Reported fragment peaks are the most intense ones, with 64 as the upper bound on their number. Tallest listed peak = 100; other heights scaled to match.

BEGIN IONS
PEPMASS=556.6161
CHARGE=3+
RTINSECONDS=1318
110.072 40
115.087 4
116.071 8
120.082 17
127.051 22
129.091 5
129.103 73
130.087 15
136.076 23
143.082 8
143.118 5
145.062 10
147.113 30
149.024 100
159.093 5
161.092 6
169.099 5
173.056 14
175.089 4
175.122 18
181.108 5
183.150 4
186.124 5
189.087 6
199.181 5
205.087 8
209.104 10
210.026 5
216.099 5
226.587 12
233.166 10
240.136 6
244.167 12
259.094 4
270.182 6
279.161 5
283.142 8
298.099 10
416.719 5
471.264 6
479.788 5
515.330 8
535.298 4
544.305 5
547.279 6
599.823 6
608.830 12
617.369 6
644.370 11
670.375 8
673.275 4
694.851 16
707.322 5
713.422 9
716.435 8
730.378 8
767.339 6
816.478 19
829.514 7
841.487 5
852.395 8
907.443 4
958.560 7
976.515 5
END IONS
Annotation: 175.122 y1, 515.330 y4, 644.370 y5, 730.378 y12^2, 209.104 b2, 767.339 b7, 181.108 a2, 110.072 H immonium
Likeliest peptide: HASNLEDEKEVLQR (about even, 50%)
Observed mass: 1666.826 Da

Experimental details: The sample was prepared from Arabidopsis thaliana. Experimental condition: strain: Col-0; genotype: wild type; treatment: 15N metabolic labelling. Protease used: trypsin. Instrument and fragmentation method: Orbitrap Exploris 240, HCD.